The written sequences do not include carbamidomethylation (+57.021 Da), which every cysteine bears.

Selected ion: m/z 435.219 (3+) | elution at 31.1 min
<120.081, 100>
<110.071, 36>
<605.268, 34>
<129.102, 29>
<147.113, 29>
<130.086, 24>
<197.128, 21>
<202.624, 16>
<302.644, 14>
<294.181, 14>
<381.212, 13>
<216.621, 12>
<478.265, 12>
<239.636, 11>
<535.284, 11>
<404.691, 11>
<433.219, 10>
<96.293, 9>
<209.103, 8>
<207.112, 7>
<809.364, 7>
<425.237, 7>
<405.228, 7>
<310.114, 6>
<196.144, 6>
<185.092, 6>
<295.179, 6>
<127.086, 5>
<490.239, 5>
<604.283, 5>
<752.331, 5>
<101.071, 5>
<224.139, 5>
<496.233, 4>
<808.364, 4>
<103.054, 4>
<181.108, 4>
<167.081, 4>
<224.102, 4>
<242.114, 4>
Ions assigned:
147.113,y1+ +K
294.181,y2+ +F
381.212,y3+ +S
478.265,y4+ +P
239.636,y4++
535.284,y5+ +G
496.233,y9++
129.102,y1-H2O+
130.086,y1-NH3+
224.139,b2-H2O+
295.179,b3-H2O+
433.219,b4-NH3+
216.621,b4-H2O++
490.239,b5-NH3+
604.283,b6-H2O+
605.268,b6-NH3+
302.644,b6-H2O++
752.331,b7-NH3+
404.691,b8-H2O++
101.071,a1+
167.081,int. PS-H2O
181.108,int. AH-CO
185.092,int. PS
209.103,int. AH
224.102,int. GPS-H2O
242.114,int. GPS
310.114,int. HGD
110.071,imm(H)
120.081,imm(F)
Best candidate: QLAHGDFGPSFK (prob. 99%)
PTMs: none
Formula: C60H86N16O17
Calculated mass: 1302.6357 Da
Share of listed intensity explained: 82%
Bond coverage: 6 of 11
Source protein: Oligopeptide transport system permease protein OppB (oppB, P0AFH4)
Residues: 69-80
Protein's organism: Escherichia coli
Observed mass: 1302.635 Da
Order taken from the database: Q1-A3, H4-F7

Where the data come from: Origin (species): Escherichia coli. Proteolytic enzyme: trypsin. The instrument in this experiment was Q Exactive; ions were fragmented by HCD.